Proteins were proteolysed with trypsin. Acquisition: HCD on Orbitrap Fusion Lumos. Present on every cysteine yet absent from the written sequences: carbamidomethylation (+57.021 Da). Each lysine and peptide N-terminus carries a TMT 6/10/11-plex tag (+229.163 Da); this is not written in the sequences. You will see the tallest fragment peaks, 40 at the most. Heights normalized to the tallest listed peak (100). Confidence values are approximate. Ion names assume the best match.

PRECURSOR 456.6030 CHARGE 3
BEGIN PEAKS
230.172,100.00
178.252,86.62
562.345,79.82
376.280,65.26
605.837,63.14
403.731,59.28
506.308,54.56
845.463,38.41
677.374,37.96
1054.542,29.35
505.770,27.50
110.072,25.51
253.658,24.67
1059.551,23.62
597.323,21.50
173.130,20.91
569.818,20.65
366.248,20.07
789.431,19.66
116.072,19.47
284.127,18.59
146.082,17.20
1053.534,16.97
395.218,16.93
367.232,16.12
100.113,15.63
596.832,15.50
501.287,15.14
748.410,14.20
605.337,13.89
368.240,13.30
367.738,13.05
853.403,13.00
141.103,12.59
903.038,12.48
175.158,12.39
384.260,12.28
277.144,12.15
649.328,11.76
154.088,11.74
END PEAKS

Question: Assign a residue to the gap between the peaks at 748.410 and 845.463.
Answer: Subtraction gives 97.053, which matches the residue mass of proline (P) (97.053).

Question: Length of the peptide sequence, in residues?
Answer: Residue count: 8.

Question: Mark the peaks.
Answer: 110.072 [H immonium], 230.172 [whole tag], 253.658 [b2-17^2], 284.127 [PAD internal], 367.232 [b1], 376.280 [y1], 395.218 [b5-17^2], 403.731 [b5^2], 501.287 [y7^2], 506.308 [b2-17], 562.345 [y3], 677.374 [y4], 748.410 [y5], 789.431 [b5-17], 845.463 [y6]

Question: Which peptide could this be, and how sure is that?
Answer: HRPADGEK
Conf.: almost certain

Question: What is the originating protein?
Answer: Acetate kinase (ackA, B8FRT2), residues 43 to 50.

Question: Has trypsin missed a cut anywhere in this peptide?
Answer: It has none.

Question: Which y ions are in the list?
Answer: y1, y3, y4, y5, y6 and y7.